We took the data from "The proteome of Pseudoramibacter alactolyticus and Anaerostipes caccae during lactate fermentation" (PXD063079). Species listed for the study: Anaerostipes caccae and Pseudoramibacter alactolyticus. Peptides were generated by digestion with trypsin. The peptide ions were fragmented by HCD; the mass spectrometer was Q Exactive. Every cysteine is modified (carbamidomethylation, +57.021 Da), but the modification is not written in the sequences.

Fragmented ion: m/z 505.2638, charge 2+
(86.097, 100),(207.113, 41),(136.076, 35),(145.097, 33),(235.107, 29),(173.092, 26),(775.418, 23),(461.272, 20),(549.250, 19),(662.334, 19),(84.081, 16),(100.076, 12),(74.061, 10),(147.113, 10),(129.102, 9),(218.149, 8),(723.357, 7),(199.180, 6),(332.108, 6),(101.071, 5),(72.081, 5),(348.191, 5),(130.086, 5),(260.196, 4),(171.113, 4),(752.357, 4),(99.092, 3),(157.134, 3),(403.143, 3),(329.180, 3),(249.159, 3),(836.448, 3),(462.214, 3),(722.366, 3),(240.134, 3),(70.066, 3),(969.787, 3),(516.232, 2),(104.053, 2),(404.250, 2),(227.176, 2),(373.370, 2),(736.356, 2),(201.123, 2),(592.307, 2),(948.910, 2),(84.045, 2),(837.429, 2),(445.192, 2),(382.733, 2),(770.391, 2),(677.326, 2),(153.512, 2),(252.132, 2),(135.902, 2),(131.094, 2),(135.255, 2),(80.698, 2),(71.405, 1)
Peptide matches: {"AYLISDEAK": "very high"}
Elemental formula: C45H72N10O16
Calculated monoisotopic mass: 1008.5128 Da
Precursor mass error: +0.3 ppm
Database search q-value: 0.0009
Source protein: Acyl-CoA dehydrogenase, C-terminal domain protein (HMP0721_1528, E6MHP3)
Protein positions: 2-10
Taxon: Pseudoramibacter alactolyticus
Neutral mass: 1008.513 Da
Stretches of unproven order: A1-Y2, D6-E7
Labelled peaks: 147.113: y1, 218.149: y2, 462.214: y4, 549.250: y5, 662.334: y6, 775.418: y7, 235.107: b2, 348.191: b3, 461.272: b4, 129.102: y1-18, 130.086: y1-17, 201.123: y2-17, 329.180: y3-18, 445.192: y4-17, 207.113: a2, 199.180: int. LI-28, 227.176: int. LI, 332.108: int. SDE, 403.143: int. SDEA, 84.045: E-18 immonium, 84.081: K-17 immonium, 86.097: L/I immonium, 136.076: Y immonium